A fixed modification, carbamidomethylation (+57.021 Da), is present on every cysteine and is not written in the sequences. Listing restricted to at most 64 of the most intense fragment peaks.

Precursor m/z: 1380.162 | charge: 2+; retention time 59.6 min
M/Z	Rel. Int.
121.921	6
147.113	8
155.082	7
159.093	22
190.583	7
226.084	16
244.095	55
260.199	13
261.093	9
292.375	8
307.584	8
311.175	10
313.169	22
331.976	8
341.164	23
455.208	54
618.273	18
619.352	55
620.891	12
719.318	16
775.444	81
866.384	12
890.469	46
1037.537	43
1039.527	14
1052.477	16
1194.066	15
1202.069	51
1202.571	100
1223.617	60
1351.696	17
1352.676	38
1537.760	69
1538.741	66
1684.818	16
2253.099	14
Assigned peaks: 147.113 y1 +K, 260.199 y2 +L, 619.352 y5 +MEV, 775.444 y7 +GV, 890.469 y8 +D, 1037.537 y9 +F, 1223.617 y10 +W, 1537.760 y12 +WQ, 1684.818 y13 +F, 1202.069 y19^2, 244.095 b2 +EN, 226.084 b2-H2O, 155.082 internal PG, 261.093 internal ME, 341.164 internal PGW, 455.208 internal PGWN, 618.273 internal PGWNY, 719.318 internal PGWNYT, 159.093 imm. W, 1202.571 y19^2 iso1
Interpretation: ENLPGWNYTFWQWFDGVMEVLK, very strong
PTMs: none; Theoretical neutral mass: 2758.2890 Da; Intensity explained: 73%; Bond coverage: 11 of 21; Protein's organism: Homo sapiens; Precursor neutral mass: 2758.309 Da; Residues the ladder does not order: E1-N2, P4-T9, W11-Q12, G16-V17, M18-V20

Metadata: The sample material stems from Homo sapiens. Proteolysis: trypsin. Dissociation method: HCD.